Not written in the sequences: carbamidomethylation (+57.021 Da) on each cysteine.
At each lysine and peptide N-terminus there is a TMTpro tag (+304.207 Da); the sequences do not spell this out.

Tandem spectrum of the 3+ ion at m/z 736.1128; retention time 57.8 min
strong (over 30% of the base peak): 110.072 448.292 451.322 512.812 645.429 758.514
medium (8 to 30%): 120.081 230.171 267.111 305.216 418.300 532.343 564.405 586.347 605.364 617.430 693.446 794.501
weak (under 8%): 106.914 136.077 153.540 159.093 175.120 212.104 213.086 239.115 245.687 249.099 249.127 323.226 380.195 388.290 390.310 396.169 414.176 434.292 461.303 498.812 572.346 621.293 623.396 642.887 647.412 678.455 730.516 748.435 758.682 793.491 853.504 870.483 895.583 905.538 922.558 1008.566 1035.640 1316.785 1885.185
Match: LNLLHEFLQTEIK (prob. 99%)
PTMs: only the fixed ones | Theoretical neutral mass: 2205.3018 Da | Precursor error: +6.7 ppm | Bond coverage: 12 of 12 | Source protein: DNA (cytosine-5)-methyltransferase 1 (Dnmt1, P13864) | Observed mass: 2205.317 Da | Residues the ladder does not order: none
Identified fragments:
110.072: imm H
758.514: b(4)
512.812: b(6)^2
645.429: b(3)
451.322: y(1)
448.292: b(5)^2
532.343: b(2)
794.501: y(4)
586.347: b(7)^2
564.405: y(2)
120.081: imm F
418.300: b(1)
617.430: a(3)
693.446: y(3)
305.216: tag ion
267.111: int. HE
434.292: y(1)-NH3
922.558: y(5)
905.538: y(5)-NH3
730.516: a(4)
1035.640: y(6)
380.195: int. LHE
239.115: int. HE-CO
642.887: b(8)^2
249.099: int. HE-H2O
748.435: b(10)-H2O^2
390.310: a(1)

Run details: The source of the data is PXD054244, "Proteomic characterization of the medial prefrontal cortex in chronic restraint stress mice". This sample is of Mus musculus origin. Recorded for this sample: material: medial prefrontal cortex. The enzyme used for digestion was trypsin. The data come from Orbitrap Fusion Lumos.